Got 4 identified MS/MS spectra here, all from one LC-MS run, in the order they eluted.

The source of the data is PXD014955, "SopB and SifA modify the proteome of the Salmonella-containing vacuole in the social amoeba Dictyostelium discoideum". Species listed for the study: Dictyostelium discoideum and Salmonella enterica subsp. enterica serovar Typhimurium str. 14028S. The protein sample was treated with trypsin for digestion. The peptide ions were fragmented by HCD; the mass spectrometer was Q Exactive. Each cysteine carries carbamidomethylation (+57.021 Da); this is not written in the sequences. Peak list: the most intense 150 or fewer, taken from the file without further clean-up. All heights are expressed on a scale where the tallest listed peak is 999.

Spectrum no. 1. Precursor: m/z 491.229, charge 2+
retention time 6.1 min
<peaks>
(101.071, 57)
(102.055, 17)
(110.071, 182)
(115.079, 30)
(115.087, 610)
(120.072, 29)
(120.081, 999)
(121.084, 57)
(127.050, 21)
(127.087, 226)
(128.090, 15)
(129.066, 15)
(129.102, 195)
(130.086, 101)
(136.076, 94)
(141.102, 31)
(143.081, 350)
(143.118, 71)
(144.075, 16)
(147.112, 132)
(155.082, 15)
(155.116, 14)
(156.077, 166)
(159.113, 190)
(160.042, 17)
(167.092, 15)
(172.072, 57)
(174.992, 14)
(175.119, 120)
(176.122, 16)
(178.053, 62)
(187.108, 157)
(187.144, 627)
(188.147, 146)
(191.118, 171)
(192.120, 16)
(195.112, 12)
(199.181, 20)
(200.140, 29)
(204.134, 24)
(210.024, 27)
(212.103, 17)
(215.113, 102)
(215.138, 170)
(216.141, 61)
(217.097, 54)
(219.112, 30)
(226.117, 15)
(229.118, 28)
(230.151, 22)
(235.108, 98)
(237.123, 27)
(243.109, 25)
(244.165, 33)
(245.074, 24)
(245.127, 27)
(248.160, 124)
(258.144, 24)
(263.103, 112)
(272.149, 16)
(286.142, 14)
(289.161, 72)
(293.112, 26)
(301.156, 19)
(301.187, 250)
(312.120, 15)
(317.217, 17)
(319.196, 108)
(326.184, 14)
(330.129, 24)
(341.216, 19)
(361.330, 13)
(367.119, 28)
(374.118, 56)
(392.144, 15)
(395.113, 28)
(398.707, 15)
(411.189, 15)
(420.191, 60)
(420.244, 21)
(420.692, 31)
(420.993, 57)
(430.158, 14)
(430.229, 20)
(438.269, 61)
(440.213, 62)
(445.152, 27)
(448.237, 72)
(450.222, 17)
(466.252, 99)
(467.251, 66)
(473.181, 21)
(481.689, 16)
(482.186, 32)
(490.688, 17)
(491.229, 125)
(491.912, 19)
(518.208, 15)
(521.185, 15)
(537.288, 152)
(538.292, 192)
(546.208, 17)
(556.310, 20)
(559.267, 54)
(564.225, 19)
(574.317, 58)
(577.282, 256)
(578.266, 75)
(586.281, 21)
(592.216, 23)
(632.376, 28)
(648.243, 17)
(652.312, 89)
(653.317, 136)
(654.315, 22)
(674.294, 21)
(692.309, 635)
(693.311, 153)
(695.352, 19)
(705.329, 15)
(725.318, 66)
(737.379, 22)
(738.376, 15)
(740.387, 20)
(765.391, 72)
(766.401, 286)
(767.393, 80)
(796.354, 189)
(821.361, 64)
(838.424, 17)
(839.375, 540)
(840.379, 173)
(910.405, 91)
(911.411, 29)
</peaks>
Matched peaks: 102.06 (immonium E), 115.09 (a2), 120.08 (immonium F), 121.08 (immonium F isotope), 129.10 (y1-H2O), 130.09 (y1-NH3), 143.08 (b2), 147.11 (y1), 191.12 (internal AF-CO), 192.12 (internal AF-CO isotope), 219.11 (internal AF), 230.15 (y2-H2O), 235.11 (internal FD-CO), 245.07 (internal DE), 248.16 (y2), 263.10 (internal FD), 301.19 (y3-H2O), 312.12 (internal EEA-H2O), 319.20 (y3), 330.13 (internal EEA), 374.12 (internal DEE), 392.14 (internal FDE), 411.19 (y7-H2O^2+), 420.19 (y7^2+), 420.69 (y7^2+ isotope), 430.23 (y4-H2O), 445.15 (internal DEEA), 448.24 (y4), 491.23 (precursor^2+), 521.19 (internal FDEE), 559.27 (y5-H2O), 577.28 (y5), 674.29 (y6-H2O), 692.31 (y6), 693.31 (y6 isotope), 821.36 (y7-H2O), 839.38 (y7), 840.38 (y7 isotope), 910.41 (y8), 911.41 (y8 isotope)
Ranking: {"AAFDEEATK": 0.99}
From protein: F-actin-capping protein subunit alpha (acpB, P13022)

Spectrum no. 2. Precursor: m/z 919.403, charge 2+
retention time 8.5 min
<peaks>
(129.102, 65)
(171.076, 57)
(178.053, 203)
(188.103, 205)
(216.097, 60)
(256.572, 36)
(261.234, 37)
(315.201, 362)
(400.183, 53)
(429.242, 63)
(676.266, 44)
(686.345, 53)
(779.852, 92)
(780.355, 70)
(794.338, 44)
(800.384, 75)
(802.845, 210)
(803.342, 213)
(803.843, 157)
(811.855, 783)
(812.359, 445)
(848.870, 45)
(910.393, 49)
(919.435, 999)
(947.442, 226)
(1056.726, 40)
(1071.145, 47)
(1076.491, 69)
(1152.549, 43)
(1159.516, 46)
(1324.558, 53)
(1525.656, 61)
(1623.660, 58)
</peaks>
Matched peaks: 129.10 (y1-H2O), 188.10 (a2), 216.10 (b2), 315.20 (y3), 400.18 (b4), 429.24 (y4), 686.35 (y6), 779.85 (y14-CH4SO^2+), 780.36 (y14-CH4SO^2+ isotope), 800.38 (y7), 802.85 (y14-H2O^2+), 803.34 (y14-H2O^2+ isotope), 803.84 (y14-H2O^2+ 2nd isotope), 811.86 (y14^2+), 812.36 (y14^2+ isotope), 910.39 (precursor-H2O^2+), 947.44 (y8), 1076.49 (y9), 1324.56 (y11), 1525.66 (y13)
Ranking: {"NTPSNTM[Oxidation]EFNQENPAK": 0.99}
From protein: R3H domain-containing protein (DDB_G0287869, Q54JZ9)

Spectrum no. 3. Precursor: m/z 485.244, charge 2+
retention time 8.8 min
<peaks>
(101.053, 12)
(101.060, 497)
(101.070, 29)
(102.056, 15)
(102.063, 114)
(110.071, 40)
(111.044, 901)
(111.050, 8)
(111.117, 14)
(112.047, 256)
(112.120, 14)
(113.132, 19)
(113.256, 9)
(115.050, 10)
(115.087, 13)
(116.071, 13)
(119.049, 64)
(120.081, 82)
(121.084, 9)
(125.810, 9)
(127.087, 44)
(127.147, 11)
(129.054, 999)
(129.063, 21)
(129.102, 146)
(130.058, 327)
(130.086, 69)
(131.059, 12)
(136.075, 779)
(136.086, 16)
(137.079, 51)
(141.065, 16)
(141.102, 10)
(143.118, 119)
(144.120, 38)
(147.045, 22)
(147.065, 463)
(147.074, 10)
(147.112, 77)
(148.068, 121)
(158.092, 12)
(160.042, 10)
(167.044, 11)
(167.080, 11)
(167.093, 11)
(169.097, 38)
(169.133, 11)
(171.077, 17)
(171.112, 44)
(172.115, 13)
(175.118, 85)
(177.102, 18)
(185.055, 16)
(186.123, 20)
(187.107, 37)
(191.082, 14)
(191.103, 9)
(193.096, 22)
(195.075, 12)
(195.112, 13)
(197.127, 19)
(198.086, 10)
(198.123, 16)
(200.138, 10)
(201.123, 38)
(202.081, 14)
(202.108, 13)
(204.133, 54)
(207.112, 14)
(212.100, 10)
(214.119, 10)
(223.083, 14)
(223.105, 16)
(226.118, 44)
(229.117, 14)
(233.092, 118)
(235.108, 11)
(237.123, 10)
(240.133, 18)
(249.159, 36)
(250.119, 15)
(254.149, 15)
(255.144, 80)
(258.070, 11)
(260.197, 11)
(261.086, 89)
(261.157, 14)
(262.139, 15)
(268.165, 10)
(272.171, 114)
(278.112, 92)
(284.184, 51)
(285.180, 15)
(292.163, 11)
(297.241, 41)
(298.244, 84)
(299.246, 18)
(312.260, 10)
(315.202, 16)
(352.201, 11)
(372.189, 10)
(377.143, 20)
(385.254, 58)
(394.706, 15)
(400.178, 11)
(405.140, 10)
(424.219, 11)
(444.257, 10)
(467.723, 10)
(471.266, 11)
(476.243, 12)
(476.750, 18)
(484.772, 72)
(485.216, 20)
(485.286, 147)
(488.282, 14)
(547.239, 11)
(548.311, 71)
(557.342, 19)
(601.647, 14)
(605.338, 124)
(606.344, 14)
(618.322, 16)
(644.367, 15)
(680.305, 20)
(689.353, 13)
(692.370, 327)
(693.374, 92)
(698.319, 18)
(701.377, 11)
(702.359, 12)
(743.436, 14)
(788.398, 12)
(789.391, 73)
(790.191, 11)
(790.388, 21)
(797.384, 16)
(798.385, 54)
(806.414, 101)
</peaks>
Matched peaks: 136.08 (immonium Y), 137.08 (immonium Y isotope), 158.09 (y1-NH3), 175.12 (y1), 250.12 (a2), 255.14 (y2-NH3), 261.09 (b2-NH3), 272.17 (y2), 278.11 (b2), 385.25 (y3), 394.71 (y7-H2O^2+), 405.14 (b4-NH3), 548.31 (y4), 605.34 (y5), 606.34 (y5 isotope), 680.31 (b6-H2O), 692.37 (y6), 693.37 (y6 isotope), 788.40 (y7-H2O), 789.39 (y7-NH3), 790.39 (y7-NH3 isotope), 806.41 (y7)
Ranking: {"YNSGYIPR": 0.99}
From protein: Calcium-binding mitochondrial carrier protein (mcfO, Q54RB9)

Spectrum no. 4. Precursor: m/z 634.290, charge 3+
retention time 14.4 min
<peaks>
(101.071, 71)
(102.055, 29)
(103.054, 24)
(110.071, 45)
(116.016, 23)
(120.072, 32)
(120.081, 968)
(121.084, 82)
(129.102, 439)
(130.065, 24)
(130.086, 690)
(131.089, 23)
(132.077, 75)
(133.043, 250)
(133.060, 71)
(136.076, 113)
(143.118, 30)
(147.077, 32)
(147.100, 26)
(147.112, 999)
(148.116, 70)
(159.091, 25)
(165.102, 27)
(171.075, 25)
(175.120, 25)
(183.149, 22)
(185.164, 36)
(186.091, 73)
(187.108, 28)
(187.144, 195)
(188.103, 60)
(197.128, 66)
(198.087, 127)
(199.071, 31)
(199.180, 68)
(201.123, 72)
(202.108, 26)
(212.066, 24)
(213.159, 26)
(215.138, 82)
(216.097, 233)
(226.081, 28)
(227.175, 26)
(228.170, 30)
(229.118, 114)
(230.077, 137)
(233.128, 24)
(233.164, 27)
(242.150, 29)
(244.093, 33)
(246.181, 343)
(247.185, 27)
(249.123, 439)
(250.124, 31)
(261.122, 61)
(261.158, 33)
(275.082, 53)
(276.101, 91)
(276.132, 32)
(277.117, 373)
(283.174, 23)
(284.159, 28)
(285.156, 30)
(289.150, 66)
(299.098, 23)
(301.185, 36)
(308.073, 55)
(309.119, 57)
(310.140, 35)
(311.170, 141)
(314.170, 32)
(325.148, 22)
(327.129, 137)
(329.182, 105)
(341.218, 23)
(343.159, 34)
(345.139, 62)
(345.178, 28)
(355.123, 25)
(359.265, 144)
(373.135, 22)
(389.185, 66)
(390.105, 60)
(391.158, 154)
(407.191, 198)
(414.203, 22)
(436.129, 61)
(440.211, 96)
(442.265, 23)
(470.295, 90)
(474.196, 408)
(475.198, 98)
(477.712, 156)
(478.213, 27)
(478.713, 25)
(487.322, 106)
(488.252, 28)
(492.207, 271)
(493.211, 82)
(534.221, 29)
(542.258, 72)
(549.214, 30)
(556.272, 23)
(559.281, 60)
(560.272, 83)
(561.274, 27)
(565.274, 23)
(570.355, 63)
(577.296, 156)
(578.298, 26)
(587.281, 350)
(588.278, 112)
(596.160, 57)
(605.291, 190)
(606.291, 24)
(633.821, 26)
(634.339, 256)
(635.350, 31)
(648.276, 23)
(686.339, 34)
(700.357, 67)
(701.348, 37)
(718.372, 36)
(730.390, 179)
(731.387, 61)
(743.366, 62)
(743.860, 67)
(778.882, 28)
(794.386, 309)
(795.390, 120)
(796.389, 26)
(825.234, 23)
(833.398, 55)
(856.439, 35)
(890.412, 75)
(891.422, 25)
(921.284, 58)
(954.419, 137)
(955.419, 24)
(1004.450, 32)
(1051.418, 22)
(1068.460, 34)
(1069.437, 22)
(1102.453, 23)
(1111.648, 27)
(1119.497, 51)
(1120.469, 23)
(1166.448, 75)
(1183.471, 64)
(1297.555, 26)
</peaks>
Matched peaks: 101.07 (immonium Q), 102.06 (immonium E), 120.08 (immonium F), 121.08 (immonium F isotope), 129.10 (y1-H2O), 130.09 (y1-NH3), 131.09 (y1-NH3 isotope), 133.04 (immonium C(cam)), 147.11 (y1), 148.12 (y1 isotope), 185.16 (internal LV-CO), 187.14 (internal TI-CO), 188.10 (internal NT-CO), 197.13 (internal TI-H2O), 198.09 (internal NT-H2O), 199.18 (internal II-CO), 201.12 (internal ID-CO), 213.16 (internal LV), 215.14 (internal TI), 216.10 (internal NT), 226.08 (internal EN-H2O), 227.18 (internal II), 228.17 (y2-H2O), 229.12 (internal ID), 230.08 (internal DN), 242.15 (internal QL), 244.09 (internal EN), 246.18 (y2), 247.19 (y2 isotope), 249.12 (a2), 250.12 (a2 isotope), 275.08 (internal NC), 276.10 (internal M[Oxidation]Q), 277.12 (b2), 308.07 (internal CM[Oxidation]), 311.17 (internal NTI-H2O), 327.13 (internal ENT-H2O), 329.18 (internal NTI), 341.22 (internal QLV), 343.16 (internal IDN), 345.14 (internal ENT), 359.27 (y3), 389.19 (y6-NH3^2+), 390.11 (internal DNC), 391.16 (b3), 436.13 (internal CM[Oxidation]Q), 442.27 (internal NTII), 470.30 (y4-NH3), 474.20 (b4-H2O), 475.20 (b4-H2O isotope), 477.71 (y7^2+), 478.21 (y7^2+ isotope), 478.71 (y7^2+ 2nd isotope), 487.32 (y4), 488.25 (internal M[Oxidation]QLV), 492.21 (b4), 493.21 (b4 isotope), 549.21 (internal CM[Oxidation]QL), 570.36 (y5-CH4SO), 577.30 (a5), 578.30 (a5 isotope), 587.28 (b5-H2O), 588.28 (b5-H2O isotope), 596.16 (internal CCM[Oxidation]Q), 605.29 (b5), 606.29 (b5 isotope), 700.36 (b6-H2O), 701.35 (b6-NH3), 718.37 (b6), 730.39 (y6-CH4SO), 731.39 (y6-CH4SO isotope), 794.39 (y6), 795.39 (y6 isotope), 796.39 (y6 2nd isotope), 833.40 (b7), 954.42 (y7), 955.42 (y7 isotope), 1068.46 (y8)
Ranking: {"FENTIIDNCCM[Oxidation]QLVK": 0.99}
From protein: Isocitrate dehydrogenase [NAD] regulatory subunit B, mitochondrial (idhB, Q54B68)